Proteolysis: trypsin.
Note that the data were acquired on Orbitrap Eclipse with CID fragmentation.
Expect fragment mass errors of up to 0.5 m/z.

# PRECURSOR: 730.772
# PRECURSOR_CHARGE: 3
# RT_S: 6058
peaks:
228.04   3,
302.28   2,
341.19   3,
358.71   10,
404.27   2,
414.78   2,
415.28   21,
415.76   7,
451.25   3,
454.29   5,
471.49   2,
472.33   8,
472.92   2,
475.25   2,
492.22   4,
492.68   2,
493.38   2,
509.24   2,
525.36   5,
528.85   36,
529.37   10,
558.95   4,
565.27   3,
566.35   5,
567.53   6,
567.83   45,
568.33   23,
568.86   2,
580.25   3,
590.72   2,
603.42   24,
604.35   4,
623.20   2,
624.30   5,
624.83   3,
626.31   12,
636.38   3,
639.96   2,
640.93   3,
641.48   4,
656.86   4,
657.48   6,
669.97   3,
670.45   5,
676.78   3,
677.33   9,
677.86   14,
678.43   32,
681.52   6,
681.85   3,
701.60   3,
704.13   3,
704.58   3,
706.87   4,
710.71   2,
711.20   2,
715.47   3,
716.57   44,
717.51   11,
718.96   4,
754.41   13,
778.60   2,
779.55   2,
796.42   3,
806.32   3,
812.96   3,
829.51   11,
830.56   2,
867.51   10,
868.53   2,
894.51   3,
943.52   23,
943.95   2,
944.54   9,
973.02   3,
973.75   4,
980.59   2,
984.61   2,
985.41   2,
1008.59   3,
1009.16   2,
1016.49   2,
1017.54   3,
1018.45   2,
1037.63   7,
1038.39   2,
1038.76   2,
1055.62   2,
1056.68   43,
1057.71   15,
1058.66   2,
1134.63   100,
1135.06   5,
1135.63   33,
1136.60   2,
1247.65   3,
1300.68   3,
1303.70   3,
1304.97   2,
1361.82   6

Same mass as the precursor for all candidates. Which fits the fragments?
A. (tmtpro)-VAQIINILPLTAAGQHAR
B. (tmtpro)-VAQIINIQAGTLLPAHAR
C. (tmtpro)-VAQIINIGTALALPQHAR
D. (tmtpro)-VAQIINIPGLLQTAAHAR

The peptide is (tmtpro)-VAQIINIPGLLQTAAHAR (D).

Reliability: 99%
Ions assigned: b4^2 = 358.71, b1 = 404.27, b5^2 = 415.28, y4 = 454.29, b6^2 = 472.33, y5 = 525.36, b7^2 = 528.85, y11^2 = 567.83, b3 = 603.42, b3 isotope = 604.35, y6 = 626.31, y13^2 = 681.52, b4 = 716.57, b4 isotope = 717.51, b11^2 = 718.96, y7 = 754.41, b5 = 829.51, b5 isotope = 830.56, y8 = 867.51, y8 isotope = 868.53, b6 = 943.52, y9 = 980.59, b17^2 = 1008.59, y10 = 1037.63, b7 = 1056.68, b7 isotope = 1057.71, y11 = 1134.63, y12 = 1247.65, y13 = 1361.82